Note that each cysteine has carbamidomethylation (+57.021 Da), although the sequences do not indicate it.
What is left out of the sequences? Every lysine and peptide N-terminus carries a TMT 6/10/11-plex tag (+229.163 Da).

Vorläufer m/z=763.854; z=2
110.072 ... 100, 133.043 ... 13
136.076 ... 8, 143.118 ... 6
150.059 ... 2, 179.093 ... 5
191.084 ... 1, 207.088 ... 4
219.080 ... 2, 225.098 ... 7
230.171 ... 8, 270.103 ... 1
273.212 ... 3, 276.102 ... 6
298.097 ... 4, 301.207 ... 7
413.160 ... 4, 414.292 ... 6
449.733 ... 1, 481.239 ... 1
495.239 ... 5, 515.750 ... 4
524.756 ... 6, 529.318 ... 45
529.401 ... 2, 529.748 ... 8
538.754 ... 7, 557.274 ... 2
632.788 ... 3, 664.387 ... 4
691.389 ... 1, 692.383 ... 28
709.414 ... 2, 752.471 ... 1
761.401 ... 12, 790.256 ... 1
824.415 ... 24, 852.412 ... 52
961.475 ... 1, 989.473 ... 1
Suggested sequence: ALDYCHSMGIM
Confidence: 99%
PTMs: only the fixed ones; Calculated mass: 1525.6930 Da; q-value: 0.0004; Precursor neutral mass: 1525.693 Da
Ion assignments: 110.072: imm. H, 133.043: imm. C(cam), 136.076: imm. Y, 150.059: y1, 191.084: int(SM-28), 207.088: int(HS-18), 219.080: int(SM), 225.098: int(HS), 230.171: cleaved tag, 270.103: int(CH-28), 273.212: a1, 276.102: int(SMG), 298.097: int(CH), 301.207: b1, 413.160: int(HSMG), 414.292: b2, 495.239: b6^2, 529.318: b3, 529.748: b7-18^2, 538.754: b7^2, 632.788: b9^2, 664.387: a4, 692.383: b4, 824.415: a5, 852.412: b5, 961.475: a6, 989.473: b6

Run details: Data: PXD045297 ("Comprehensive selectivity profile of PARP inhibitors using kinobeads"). Species: Homo sapiens. Kinobeads competition pull-down with PARP inhibitors (olaparib, talazoparib, niraparib) in a lysate mix of human cell lines and placenta, in a 9-point dose-response with TMT quantification. The aim is to find kinase off-targets of each inhibitor. Digestion protease: trypsin.